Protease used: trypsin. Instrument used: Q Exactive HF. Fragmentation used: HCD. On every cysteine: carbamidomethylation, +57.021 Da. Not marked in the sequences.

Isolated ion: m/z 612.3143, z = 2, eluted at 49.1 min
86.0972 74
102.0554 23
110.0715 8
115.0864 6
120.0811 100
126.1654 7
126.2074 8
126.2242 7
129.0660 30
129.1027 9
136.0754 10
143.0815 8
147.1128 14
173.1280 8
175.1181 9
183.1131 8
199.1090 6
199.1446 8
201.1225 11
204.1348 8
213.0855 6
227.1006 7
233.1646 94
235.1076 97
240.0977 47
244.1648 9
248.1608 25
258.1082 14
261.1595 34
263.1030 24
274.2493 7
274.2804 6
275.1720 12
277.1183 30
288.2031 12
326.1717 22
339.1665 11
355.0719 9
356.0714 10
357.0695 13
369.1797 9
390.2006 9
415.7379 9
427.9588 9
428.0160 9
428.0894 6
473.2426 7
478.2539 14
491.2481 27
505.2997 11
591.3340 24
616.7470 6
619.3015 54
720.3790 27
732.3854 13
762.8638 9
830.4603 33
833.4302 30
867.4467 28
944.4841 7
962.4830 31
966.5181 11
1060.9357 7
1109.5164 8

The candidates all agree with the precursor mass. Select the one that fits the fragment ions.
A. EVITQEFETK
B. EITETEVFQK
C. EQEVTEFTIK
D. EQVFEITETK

Answer D: EQVFEITETK. Looking at matched b and y ions, we get 2 for A, 3 for B, 3 for C and 8 for D.

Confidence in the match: very high
Fragment assignments: {"imm(L/I)": 86.0972, "a1": 102.0554, "imm(F)": 120.0811, "y1-H2O": 129.1027, "y1": 147.1128, "b2-H2O": 240.0977, "y2": 248.1608, "b2": 258.1082, "b3-H2O": 339.1665, "FEI internal": 390.2006, "y4": 478.2539, "FEIT internal": 491.2481, "y5": 591.3340, "y6": 720.3790, "y7": 867.4467, "y8": 966.5181}